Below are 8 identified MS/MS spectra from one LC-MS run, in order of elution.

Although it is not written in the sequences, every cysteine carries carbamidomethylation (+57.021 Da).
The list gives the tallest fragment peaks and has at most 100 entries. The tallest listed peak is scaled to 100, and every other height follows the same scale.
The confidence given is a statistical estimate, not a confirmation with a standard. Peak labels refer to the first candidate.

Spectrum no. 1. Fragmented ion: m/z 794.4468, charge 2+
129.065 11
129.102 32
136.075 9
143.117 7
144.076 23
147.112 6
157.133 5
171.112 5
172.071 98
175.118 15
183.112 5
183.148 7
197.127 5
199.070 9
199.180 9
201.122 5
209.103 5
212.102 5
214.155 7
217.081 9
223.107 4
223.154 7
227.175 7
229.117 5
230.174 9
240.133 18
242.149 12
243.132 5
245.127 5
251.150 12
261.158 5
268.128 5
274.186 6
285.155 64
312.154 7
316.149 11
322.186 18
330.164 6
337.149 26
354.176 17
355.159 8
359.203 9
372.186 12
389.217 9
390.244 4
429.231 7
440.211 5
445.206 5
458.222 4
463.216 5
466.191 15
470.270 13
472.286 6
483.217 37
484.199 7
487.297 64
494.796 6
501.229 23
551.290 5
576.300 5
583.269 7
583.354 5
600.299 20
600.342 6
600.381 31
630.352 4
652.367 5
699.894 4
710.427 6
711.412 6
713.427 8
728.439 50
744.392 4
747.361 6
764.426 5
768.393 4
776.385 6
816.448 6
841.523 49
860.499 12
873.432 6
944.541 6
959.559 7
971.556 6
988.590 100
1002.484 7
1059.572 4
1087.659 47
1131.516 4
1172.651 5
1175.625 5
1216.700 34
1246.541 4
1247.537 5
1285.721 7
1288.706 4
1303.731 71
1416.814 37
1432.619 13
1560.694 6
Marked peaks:
y1 +K: 147.112
y3 +SR: 390.244
y4 +P: 487.297
y5 +L: 600.381
y6 +Q: 728.439
y7 +I: 841.523
y8 +F: 988.590
y8²⁺: 494.796
y9 +V: 1087.659
y10 +E: 1216.700
y11 +S: 1303.731
y11²⁺: 652.367
y12 +L: 1416.814
b1 +(+43.01)-Q: 172.071
b2 +L: 285.155
b3 +S: 372.186
b4 +E: 501.229
b5 +V: 600.299
b6 +F: 747.361
y1-H2O: 129.102
y4-NH3: 470.270
y5-NH3: 583.354
y6-H2O: 710.427
y6-NH3: 711.412
y8-NH3: 971.556
y10-NH3²⁺: 600.342
y11-H2O: 1285.721
b2-NH3: 268.128
b3-H2O: 354.176
b3-NH3: 355.159
b4-H2O: 483.217
b4-NH3: 484.199
b5-NH3: 583.269
a1: 144.076
int LS-H2O: 183.112
int SE-H2O: 199.070
int LS: 201.122
int IQ-CO: 214.155
int SE: 217.081
int EV: 229.117
int IQ: 242.149
int FI: 261.158
int LSE-H2O: 312.154
int SEV: 316.149
int LSE: 330.164
int FIQ: 389.217
int LSEV: 429.231
int SEVF: 463.216
Putative peptide: (+43.01)-QLSEVFIQLPSRK
Confidence: near certain, 99%
Lower-ranked matches: none
Molecular formula: C71H118N20O21; Precursor mass error: +0.6 ppm; Order taken from the database: S11-R12

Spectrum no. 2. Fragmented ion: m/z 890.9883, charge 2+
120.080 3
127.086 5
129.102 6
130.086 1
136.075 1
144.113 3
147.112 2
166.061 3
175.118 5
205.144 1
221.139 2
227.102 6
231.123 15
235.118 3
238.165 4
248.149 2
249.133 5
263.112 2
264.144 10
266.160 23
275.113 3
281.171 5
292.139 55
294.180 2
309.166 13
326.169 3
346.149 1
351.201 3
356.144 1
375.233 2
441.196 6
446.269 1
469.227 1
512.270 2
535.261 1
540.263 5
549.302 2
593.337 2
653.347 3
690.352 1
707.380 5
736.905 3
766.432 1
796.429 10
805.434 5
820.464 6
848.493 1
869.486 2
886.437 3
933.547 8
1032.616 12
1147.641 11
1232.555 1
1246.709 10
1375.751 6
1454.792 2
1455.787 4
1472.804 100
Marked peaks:
y1 +R: 175.118
y3 +SL: 375.233
y4 +A: 446.269
y5 +F: 593.337
y6 +N: 707.380
y7 +I: 820.464
y8 +L: 933.547
y9 +V: 1032.616
y10 +D: 1147.641
y11 +V: 1246.709
y12 +E: 1375.751
y13 +P: 1472.804
y13²⁺: 736.905
y14²⁺ +H: 805.434
b2 +(+43.01)-KH: 309.166
b4 +PE: 535.261
y6-NH3: 690.352
y13-H2O: 1454.792
y13-NH3: 1455.787
y14-H2O²⁺: 796.429
b2-NH3: 292.139
a1: 144.113
a2: 281.171
int PE: 227.102
int HP: 235.118
int PEV: 326.169
int PEVD: 441.196
int PEVDV: 540.263
int PEVDVL: 653.347
imm F: 120.080
Putative peptide: (+43.01)-KHPEVDVLINFASLR
Confidence: near certain, 99%
Lower-ranked matches: none
Molecular formula: C80H129N23O23; Precursor mass error: -0.6 ppm; Taxon: Homo sapiens; Order taken from the database: S13-L14

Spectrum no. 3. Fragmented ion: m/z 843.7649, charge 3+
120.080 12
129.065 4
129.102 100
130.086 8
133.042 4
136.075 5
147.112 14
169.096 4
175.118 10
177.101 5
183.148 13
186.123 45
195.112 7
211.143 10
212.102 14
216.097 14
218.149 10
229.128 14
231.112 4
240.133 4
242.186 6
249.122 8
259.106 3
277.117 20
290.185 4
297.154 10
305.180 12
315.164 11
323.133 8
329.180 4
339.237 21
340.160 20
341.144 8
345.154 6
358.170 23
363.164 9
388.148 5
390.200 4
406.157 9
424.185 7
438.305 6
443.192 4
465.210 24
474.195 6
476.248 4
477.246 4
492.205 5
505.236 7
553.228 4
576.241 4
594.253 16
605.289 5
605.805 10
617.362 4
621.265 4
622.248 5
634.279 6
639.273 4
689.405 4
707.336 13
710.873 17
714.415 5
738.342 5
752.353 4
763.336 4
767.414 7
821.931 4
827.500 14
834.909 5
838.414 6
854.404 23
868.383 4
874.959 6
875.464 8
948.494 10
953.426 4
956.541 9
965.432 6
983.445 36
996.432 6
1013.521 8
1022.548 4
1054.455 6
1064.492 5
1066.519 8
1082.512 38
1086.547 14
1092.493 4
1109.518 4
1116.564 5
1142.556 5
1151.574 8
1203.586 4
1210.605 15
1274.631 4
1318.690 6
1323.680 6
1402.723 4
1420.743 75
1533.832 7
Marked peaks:
y1 +K: 147.112
y2 +A: 218.149
y3 +S: 305.180
y4 +C: 465.210
y5 +E: 594.253
y6 +L: 707.336
y7 +F: 854.404
y8 +E: 983.445
y9 +V: 1082.512
y10 +K: 1210.605
y10²⁺: 605.805
y11 +L: 1323.680
y12 +P: 1420.743
y12²⁺: 710.873
y13 +L: 1533.832
y13²⁺: 767.414
y15²⁺ +SQ: 874.959
y16²⁺ +F: 948.494
y18²⁺ +FE: 1086.547
b2 +(+43.01)-GK: 229.128
b3 +E: 358.170
b4 +F: 505.236
b5 +E: 634.279
b7 +FS: 868.383
b8 +Q: 996.432
b9 +L: 1109.518
y1-H2O: 129.102
y1-NH3: 130.086
y5-H2O: 576.241
y8-H2O: 965.432
y9-H2O: 1064.492
y12-H2O: 1402.723
y19-NH3²⁺: 1142.556
b2-NH3: 212.102
b3-H2O: 340.160
b3-NH3: 341.144
b6-H2O: 763.336
b9-NH3: 1092.493
a4: 477.246
int LP-CO: 183.148
int LP: 211.143
int SQ: 216.097
int LK: 242.186
int EF-CO: 249.122
int EF-H2O: 259.106
int EF: 277.117
int SQL: 329.180
int PLK: 339.237
int FSQ-H2O: 345.154
int FSQ: 363.164
int EFE-H2O: 388.148
int EFL: 390.200
int EFE: 406.157
int FEF: 424.185
int PLKV: 438.305
int FSQL: 476.248
int EFSQ: 492.205
int EFEF: 553.228
int PLKVEF: 714.415
imm F: 120.080
imm C(cam): 133.042
y15²⁺ iso1: 875.464
Putative peptide: (+43.01)-GKEFEFSQLPLKVEFLECSAK
Confidence: near certain, 99%
Lower-ranked matches: none
Molecular formula: C115H177N27O35S; Precursor mass error: +4.3 ppm; Taxon: Homo sapiens; Order taken from the database: G1-K2

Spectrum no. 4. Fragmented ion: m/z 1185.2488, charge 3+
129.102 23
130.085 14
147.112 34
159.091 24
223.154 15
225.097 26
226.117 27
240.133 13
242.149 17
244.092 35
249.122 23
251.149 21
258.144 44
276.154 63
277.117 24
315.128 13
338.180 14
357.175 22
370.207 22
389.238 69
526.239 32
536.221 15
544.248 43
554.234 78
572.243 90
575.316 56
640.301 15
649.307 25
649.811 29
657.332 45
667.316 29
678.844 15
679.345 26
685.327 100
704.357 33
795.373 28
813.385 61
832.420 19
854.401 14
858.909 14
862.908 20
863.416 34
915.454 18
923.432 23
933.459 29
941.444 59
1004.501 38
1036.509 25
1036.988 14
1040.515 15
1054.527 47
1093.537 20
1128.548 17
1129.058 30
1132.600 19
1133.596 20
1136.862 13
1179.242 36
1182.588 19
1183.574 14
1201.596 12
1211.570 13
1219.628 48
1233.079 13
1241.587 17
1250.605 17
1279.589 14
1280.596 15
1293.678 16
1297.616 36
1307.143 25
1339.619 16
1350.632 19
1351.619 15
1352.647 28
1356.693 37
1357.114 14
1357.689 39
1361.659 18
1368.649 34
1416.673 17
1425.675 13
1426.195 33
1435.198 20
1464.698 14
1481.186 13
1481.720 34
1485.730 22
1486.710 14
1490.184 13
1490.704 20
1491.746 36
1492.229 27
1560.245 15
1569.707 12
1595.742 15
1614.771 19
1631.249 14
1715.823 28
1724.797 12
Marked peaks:
y1 +K: 147.112
y2 +E: 276.154
y3 +L: 389.238
y4 +W: 575.316
y5 +E: 704.357
y6 +Q: 832.420
y7 +T: 933.459
y8 +A: 1004.501
y9 +K: 1132.600
y10 +S: 1219.628
y11 +H: 1356.693
y11²⁺: 678.844
y12 +E: 1485.730
y13 +E: 1614.771
y14 +T: 1715.823
y17²⁺ +N(+0.98)EL: 1036.988
y18²⁺ +L: 1093.537
y19²⁺ +A: 1129.058
y21²⁺ +QD: 1250.605
y22²⁺ +L: 1307.143
y24²⁺ +QQ: 1435.198
y25²⁺ +L: 1491.746
y26²⁺ +H: 1560.245
b2 +EF: 277.117
b5 +ASH: 572.243
b6 +L: 685.327
b7 +Q: 813.385
b8 +Q: 941.444
b9 +L: 1054.527
b10 +Q: 1182.588
b11 +D: 1297.616
b11²⁺: 649.307
b12 +A: 1368.649
b13 +L: 1481.720
b15²⁺ +N(+0.98)E: 863.416
b21²⁺: 1211.570
b24²⁺ +KAT: 1361.659
b25²⁺ +Q: 1425.675
b26²⁺ +E: 1490.184
y1-H2O: 129.102
y1-NH3: 130.085
y2-H2O: 258.144
y7-H2O: 915.454
y21-H2O²⁺: 1241.587
y24-H2O²⁺: 1426.195
b5-H2O: 554.234
b6-H2O: 667.316
b7-H2O: 795.373
b8-H2O: 923.432
b9-H2O: 1036.509
b11-H2O: 1279.589
b11-NH3: 1280.596
b11-H2O²⁺: 640.301
b12-H2O: 1350.632
b12-NH3: 1351.619
b13-NH3: 1464.698
b15-H2O²⁺: 854.401
b24-H2O²⁺: 1352.647
b25-H2O²⁺: 1416.673
b26-H2O²⁺: 1481.186
b28-NH3²⁺: 1631.249
a2: 249.122
a5: 544.248
a6: 657.332
prec-H2O³⁺: 1179.242
int HL-CO: 223.154
int SH: 225.097
int LQ: 242.149
int QD: 244.092
int HL: 251.149
int QDA: 315.128
int SHL: 338.180
int LQD: 357.175
int LQQ: 370.207
imm W: 159.091
b11²⁺ iso1: 649.811
y9 iso1: 1133.596
y11 iso1: 1357.689
Putative peptide: EFASHLQQLQDALN(+0.98)ELTEEHSKATQEWLEK
Confidence: very likely, 95%
Lower-ranked matches: none
Molecular formula: C155H237N41O55; Precursor mass error: +6.7 ppm; Taxon: Homo sapiens; Order taken from the database: E1-F2, A3-S4, N14-E15

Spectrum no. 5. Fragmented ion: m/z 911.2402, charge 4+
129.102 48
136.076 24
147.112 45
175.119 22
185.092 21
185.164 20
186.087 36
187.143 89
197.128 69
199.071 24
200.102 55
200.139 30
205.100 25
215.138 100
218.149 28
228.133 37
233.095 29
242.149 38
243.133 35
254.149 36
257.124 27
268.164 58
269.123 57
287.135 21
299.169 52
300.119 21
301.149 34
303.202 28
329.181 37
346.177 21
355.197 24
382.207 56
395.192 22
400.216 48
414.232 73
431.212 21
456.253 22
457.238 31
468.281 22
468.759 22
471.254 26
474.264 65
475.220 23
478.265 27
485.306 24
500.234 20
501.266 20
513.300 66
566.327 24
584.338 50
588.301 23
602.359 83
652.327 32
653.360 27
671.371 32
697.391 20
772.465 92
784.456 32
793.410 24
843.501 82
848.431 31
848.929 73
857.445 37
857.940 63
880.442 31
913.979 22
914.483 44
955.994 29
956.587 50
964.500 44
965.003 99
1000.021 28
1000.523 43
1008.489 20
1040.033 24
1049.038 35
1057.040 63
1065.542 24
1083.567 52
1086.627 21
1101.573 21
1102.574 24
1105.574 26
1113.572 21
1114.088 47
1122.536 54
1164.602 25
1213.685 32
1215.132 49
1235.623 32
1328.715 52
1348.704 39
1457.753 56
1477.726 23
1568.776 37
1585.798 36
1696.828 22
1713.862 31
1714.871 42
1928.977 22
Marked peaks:
y1 +K: 147.112
y2 +A: 218.149
y4 +QQ: 474.264
y5 +K: 602.359
y7 +GL: 772.465
y8 +A: 843.501
y9 +L: 956.587
y11 +QE: 1213.685
y12 +D: 1328.715
y13 +Q(+0.98): 1457.753
y14 +Q: 1585.798
y14²⁺: 793.410
y15 +Q: 1713.862
y15²⁺: 857.445
y16²⁺ +I: 913.979
y17²⁺ +T: 964.500
y18²⁺ +A: 1000.021
y19²⁺ +N: 1057.040
y20²⁺ +L: 1113.572
b2 +LT: 215.138
b4 +AQ: 414.232
b5 +V: 513.300
b6 +A: 584.338
b7 +S: 671.371
b8 +L: 784.456
b11 +TSE: 1101.573
y1-H2O: 129.102
y2-H2O: 200.139
y3-NH3: 329.181
y4-H2O: 456.253
y4-NH3: 457.238
y14-NH3: 1568.776
y15-NH3: 1696.828
y15-H2O²⁺: 848.431
y15-NH3²⁺: 848.929
y17-NH3²⁺: 955.994
b2-H2O: 197.128
b3-H2O: 268.164
b6-H2O: 566.327
b7-H2O: 653.360
b11-H2O: 1083.567
a2: 187.143
a5: 485.306
int NA: 186.087
int AQ: 200.102
int QV: 228.133
int IQ: 242.149
int EL: 243.133
int QQ: 257.124
int NAT-H2O: 269.123
int NAT: 287.135
int AQV: 299.169
int TAQ: 301.149
int TAQV: 400.216
int LTSE: 431.212
int TIQQ: 471.254
y15²⁺ iso1: 857.940
y16²⁺ iso1: 914.483
y17²⁺ iso1: 965.003
y18²⁺ iso1: 1000.523
b11 iso1: 1102.574
y15 iso1: 1714.871
Putative peptide: LTAQVASLTSELTTLNATIQQQ(+0.98)DQELAGLKQQAK
Confidence: very likely, 85%
Lower-ranked matches: LTAQVASLTSELTTLNATIQQ(+0.98)QDQELAGLKQQAK [long shot, 10%]
The fragments leave the site open.
Molecular formula: C155H265N43O57; Precursor mass error: +4.3 ppm; Taxon: Homo sapiens; Order taken from the database: L1-T2, A3-Q4, T9-E11, L12-T14, Q24-E25, G28-L29

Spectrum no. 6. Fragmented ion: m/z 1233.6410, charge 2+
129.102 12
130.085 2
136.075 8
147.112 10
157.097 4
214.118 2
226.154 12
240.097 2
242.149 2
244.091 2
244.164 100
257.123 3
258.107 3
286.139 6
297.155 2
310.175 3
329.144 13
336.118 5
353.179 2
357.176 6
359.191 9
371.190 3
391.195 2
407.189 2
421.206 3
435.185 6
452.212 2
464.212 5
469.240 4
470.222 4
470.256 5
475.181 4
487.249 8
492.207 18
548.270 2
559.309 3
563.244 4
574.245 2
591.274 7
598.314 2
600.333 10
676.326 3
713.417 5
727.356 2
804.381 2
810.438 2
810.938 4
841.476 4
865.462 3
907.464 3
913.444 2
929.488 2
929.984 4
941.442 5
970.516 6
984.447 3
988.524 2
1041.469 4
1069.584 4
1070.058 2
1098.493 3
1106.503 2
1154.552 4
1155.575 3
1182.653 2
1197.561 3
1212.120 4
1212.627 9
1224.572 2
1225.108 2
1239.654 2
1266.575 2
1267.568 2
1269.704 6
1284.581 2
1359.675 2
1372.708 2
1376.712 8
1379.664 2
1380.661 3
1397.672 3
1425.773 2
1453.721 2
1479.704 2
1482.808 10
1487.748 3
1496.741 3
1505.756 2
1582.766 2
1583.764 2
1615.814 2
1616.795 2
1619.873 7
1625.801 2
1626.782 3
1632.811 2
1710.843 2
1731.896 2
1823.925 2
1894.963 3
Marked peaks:
y1 +K: 147.112
y2 +P: 244.164
y3 +D: 359.191
y4 +Q: 487.249
y5 +L: 600.333
y6 +L: 713.417
y7 +Q: 841.476
y8 +E: 970.516
y9 +V: 1069.584
y11 +SL: 1269.704
y14 +GGV: 1482.808
y15 +H: 1619.873
y15²⁺: 810.438
y21²⁺: 1155.575
b1 +(+43.01)-I: 157.097
b2 +G: 214.118
b3 +D: 329.144
b4 +Y: 492.207
b5 +V: 591.274
b8 +QQH: 984.447
b9 +G: 1041.469
b10 +G: 1098.493
b11 +V: 1197.561
b12 +S: 1284.581
b13 +L: 1397.672
b14 +V: 1496.741
y1-NH3: 130.085
y2-H2O: 226.154
y4-H2O: 469.240
y4-NH3: 470.222
y16-H2O²⁺: 865.462
y17-H2O²⁺: 929.488
y17-NH3²⁺: 929.984
b12-H2O: 1266.575
b12-NH3: 1267.568
b13-H2O: 1379.664
b14-NH3: 1479.704
a1: 129.102
a4: 464.212
prec-NH3²⁺: 1225.108
int EQ-H2O: 240.097
int QL: 242.149
int QD: 244.091
int QQ: 257.123
int EQ: 258.107
int GDY: 336.118
int EQL-H2O: 353.179
int VEQ: 357.176
int EQL: 371.190
int YVQ: 391.195
int GDYV: 435.185
int LVEQ: 470.256
imm Y: 136.075
y15²⁺ iso1: 810.938
b13-H2O iso1: 1380.661
Putative peptide: (+43.01)-IGDYVQQHGGVSLVEQLLQDPK
Confidence: near certain, 99%
Lower-ranked matches: none
Molecular formula: C108H172N30O36; Precursor mass error: +5.0 ppm; Taxon: Homo sapiens; Order taken from the database: none

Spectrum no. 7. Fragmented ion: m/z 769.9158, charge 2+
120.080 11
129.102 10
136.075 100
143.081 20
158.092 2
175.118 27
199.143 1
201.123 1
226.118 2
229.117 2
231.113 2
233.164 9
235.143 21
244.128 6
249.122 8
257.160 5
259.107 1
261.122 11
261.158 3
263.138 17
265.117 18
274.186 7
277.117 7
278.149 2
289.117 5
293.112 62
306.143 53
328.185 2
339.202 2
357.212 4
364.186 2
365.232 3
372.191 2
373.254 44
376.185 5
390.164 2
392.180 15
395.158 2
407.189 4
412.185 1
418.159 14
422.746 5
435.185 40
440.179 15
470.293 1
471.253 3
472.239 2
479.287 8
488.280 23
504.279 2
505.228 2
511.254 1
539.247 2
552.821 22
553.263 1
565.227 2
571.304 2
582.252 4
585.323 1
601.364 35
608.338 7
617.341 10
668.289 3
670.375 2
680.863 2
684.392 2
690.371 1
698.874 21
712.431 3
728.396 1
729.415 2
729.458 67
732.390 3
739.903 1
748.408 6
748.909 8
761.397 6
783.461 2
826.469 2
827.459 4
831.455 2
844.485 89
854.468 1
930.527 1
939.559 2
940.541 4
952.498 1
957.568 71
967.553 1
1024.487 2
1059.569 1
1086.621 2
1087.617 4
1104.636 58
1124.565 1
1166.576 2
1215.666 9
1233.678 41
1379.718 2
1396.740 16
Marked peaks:
y1 +R: 175.118
y2 +V: 274.186
y3 +V: 373.254
y4 +D: 488.280
y5 +L: 601.364
y6 +K: 729.458
y6²⁺: 365.232
y7 +D: 844.485
y7²⁺: 422.746
y8 +L: 957.568
y8²⁺: 479.287
y9 +F: 1104.636
y9²⁺: 552.821
y10 +E: 1233.678
y10²⁺: 617.341
y11 +Y: 1396.740
y11²⁺: 698.874
b1 +(+43.01)-V: 143.081
b2 +Y: 306.143
b3 +E: 435.185
b4 +F: 582.252
b9: 1166.576
y1-NH3: 158.092
y2-NH3: 257.160
y4-NH3: 471.253
y6-NH3: 712.431
y7-H2O: 826.469
y7-NH3: 827.459
y8-H2O: 939.559
y8-NH3: 940.541
y9-H2O: 1086.621
y9-NH3: 1087.617
y10-H2O: 1215.666
y10-H2O²⁺: 608.338
y11-NH3: 1379.718
a2: 278.149
a3: 407.189
prec-NH3²⁺: 761.397
int VV: 199.143
int LD-CO: 201.123
int LD: 229.117
int FL-CO: 233.164
int DK: 244.128
int EF-CO: 249.122
int EF-H2O: 259.107
int FL: 261.158
int YE-CO: 265.117
int EF: 277.117
int YE: 293.112
int LDV: 328.185
int LDK: 357.212
int FLD: 376.185
int YEF: 440.179
int LDKL: 470.293
int DKLD: 472.239
int FLDK: 504.279
int EFLD: 505.228
int YEFL: 553.263
imm F: 120.080
imm Y: 136.075
Putative peptide: (+43.01)-VYEFLDKLDVVR
Confidence: near certain, 99%
Lower-ranked matches: none
Molecular formula: C71H111N17O21; Precursor mass error: +2.0 ppm; Taxon: Homo sapiens; Order taken from the database: none

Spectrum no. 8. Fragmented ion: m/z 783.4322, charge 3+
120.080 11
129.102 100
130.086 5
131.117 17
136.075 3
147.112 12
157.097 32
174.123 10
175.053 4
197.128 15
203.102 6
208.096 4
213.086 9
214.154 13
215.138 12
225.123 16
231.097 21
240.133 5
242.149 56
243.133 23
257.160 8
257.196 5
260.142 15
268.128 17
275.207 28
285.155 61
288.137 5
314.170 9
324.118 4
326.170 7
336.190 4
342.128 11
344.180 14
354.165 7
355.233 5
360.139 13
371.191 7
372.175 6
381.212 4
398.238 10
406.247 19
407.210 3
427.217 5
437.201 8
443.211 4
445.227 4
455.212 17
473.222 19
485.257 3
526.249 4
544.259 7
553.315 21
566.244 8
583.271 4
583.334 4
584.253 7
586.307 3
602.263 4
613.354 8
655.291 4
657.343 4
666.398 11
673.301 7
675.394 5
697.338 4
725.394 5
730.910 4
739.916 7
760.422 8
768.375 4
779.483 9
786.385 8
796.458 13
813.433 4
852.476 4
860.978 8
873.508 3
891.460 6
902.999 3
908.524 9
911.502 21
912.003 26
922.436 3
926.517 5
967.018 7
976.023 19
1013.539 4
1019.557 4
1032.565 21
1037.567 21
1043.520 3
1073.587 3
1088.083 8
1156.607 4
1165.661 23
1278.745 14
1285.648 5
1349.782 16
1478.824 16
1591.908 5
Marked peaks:
y1 +K: 147.112
y2 +K: 275.207
y3 +M: 406.247
y4 +F: 553.315
y5 +L: 666.398
y6 +L: 779.483
y7 +E: 908.524
y8 +E: 1037.567
y9 +K: 1165.661
y9²⁺: 583.334
y10 +L: 1278.745
y11 +A: 1349.782
y11²⁺: 675.394
y12 +E: 1478.824
y12²⁺: 739.916
y13 +I: 1591.908
y13²⁺: 796.458
y14²⁺ +E: 860.978
y15²⁺ +T: 911.502
y16²⁺ +E: 976.023
y17²⁺ +L: 1032.565
b1 +(+43.01)-L: 157.097
b2 +Q: 285.155
b3 +L: 398.238
y1-NH3: 130.086
y2-H2O: 257.196
y8-H2O: 1019.557
y12-H2O²⁺: 730.910
y16-H2O²⁺: 967.018
y18-NH3²⁺: 1088.083
b2-NH3: 268.128
b3-NH3: 381.212
a1: 129.102
a2: 257.160
int ET-CO: 203.102
int ET-H2O: 213.086
int QL-CO: 214.154
int LE-CO: 215.138
int LE-H2O: 225.123
int ET: 231.097
int QL: 242.149
int LE: 243.133
int MK: 260.142
int IEA: 314.170
int LET-H2O: 326.170
int ETE-H2O: 342.128
int LET: 344.180
int EIE-H2O: 354.165
int ETE: 360.139
int QLE: 371.191
int EIE: 372.175
int FMK: 407.210
int EIEA: 443.211
int LETE: 473.222
int EELL: 485.257
imm F: 120.080
y15²⁺ iso1: 912.003
Putative peptide: (+43.01)-LQLETEIEALKEELLFMKK
Confidence: near certain, 99%
Lower-ranked matches: none
Molecular formula: C106H178N24O33S; Precursor mass error: +1.7 ppm; Taxon: Homo sapiens; Order taken from the database: none

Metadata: The biological material was derived from Homo sapiens. The sample: clinical group: histologically normal; time: fetal; material: testis; extract: basic reversed-phase peptide fractionation; method: basic reversed-phase fractionation, LTQ Orbitrap Elite; fraction: 17. The proteins underwent trypsin digestion. How were the ions fragmented? By HCD.